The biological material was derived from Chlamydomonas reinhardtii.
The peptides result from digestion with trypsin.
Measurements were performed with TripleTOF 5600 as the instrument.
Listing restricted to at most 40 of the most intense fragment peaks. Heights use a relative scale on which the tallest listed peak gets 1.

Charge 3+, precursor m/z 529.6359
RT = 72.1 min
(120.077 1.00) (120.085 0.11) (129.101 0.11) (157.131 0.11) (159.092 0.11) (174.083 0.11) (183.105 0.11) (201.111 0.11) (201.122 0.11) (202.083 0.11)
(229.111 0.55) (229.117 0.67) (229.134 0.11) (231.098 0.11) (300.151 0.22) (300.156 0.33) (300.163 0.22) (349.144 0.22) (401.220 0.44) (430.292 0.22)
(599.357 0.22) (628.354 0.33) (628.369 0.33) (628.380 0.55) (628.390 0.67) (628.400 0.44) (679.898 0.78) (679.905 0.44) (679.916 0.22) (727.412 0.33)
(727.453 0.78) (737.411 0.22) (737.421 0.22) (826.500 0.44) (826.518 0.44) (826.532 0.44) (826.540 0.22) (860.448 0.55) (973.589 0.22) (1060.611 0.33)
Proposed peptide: LDALNSFVVVPERK (0.99)
PTMs: none | Precursor mass error: +1.9 ppm | Matched intensity: 38% | Precursor neutral mass: 1585.886 Da | Peptide ends: one end was not made by the enzyme | Residues the ladder does not order: L4-N5, V10-K14
Peak identities: y1-H2O (129.10) | a2 (201.12) | b2 (229.12) | b3 (300.16) | y5 (628.38) | y12 2+ (679.90) | y6 (727.45) | y13 2+ (737.41) | y7 (826.52) | b8 (860.45) | y8 (973.59) | y9 (1060.61)